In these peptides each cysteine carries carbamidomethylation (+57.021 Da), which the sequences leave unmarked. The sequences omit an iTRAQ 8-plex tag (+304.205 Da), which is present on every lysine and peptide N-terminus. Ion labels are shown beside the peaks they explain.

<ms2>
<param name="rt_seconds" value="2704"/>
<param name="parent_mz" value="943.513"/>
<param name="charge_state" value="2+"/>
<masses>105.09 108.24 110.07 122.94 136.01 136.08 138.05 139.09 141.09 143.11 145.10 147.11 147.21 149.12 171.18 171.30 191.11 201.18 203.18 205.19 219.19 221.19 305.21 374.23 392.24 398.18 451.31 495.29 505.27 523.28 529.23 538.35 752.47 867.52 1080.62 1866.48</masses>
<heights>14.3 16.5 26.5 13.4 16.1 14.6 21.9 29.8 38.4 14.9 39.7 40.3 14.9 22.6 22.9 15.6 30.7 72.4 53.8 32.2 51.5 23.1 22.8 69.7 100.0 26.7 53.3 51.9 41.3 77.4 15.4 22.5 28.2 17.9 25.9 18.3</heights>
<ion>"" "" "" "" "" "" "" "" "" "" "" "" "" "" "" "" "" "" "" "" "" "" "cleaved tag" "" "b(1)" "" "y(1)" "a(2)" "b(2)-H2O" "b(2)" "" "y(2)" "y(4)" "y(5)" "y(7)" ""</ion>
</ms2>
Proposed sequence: SMPWNVDTLSK
Confidence: secure
Modified residues: only the fixed ones; Cleavages seen: 7 of 10; Taxon: Capra hircus; Neutral mass: 1885.011 Da

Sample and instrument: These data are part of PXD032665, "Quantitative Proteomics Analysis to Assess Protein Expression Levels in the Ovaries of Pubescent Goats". Sample origin: Capra hircus. enzyme=trypsin. Source instrument: Q Exactive HF.